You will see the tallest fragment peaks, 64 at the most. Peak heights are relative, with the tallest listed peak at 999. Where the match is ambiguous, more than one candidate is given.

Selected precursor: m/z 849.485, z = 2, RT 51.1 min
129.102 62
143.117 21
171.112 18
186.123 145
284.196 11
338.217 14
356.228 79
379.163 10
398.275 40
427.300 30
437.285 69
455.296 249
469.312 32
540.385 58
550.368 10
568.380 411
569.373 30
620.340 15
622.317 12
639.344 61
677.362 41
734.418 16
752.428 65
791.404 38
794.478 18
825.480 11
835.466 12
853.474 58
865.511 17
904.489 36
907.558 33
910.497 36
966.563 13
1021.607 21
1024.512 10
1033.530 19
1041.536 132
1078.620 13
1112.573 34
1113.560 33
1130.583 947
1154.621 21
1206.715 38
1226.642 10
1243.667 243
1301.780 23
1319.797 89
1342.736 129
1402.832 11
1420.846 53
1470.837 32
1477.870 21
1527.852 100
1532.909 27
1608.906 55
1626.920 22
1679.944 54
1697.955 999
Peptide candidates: {"AVGKVIPELNGKLTGMA": "99%"}
Theoretical neutral mass: 1696.9546 Da; Share of listed intensity explained: 87%; Backbone bonds with an ion: 16 of 16; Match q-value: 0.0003; Observed mass: 1696.955 Da; Stretches of unproven order: none
Peak labels: 143.117 (a2), 171.112 (b2), 186.123 (internal GK), 338.217 (b4-18), 356.228 (b4), 379.163 (y4), 398.275 (internal GKVI), 427.300 (a5), 437.285 (b5-18), 455.296 (b5), 540.385 (a6), 550.368 (b6-18), 568.380 (b6), 620.340 (y6), 639.344 (internal PELNGK), 677.362 (y7), 791.404 (y8), 794.478 (b8), 904.489 (y9), 907.558 (b9), 1021.607 (b10), 1033.530 (y10), 1078.620 (b11), 1112.573 (y11-18), 1113.560 (y11-17), 1130.583 (y11), 1206.715 (b12), 1226.642 (y12-17), 1243.667 (y12), 1301.780 (b13-18), 1319.797 (b13), 1342.736 (y13), 1402.832 (b14-18), 1420.846 (b14), 1470.837 (y14), 1477.870 (b15), 1527.852 (y15), 1608.906 (b16), 1626.920 (y16), 1697.955 (prec)

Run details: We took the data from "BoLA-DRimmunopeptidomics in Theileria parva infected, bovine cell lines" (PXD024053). Sampled organism(s): Bos taurus. The peptides under study were measured in the absence of a protease digestion step.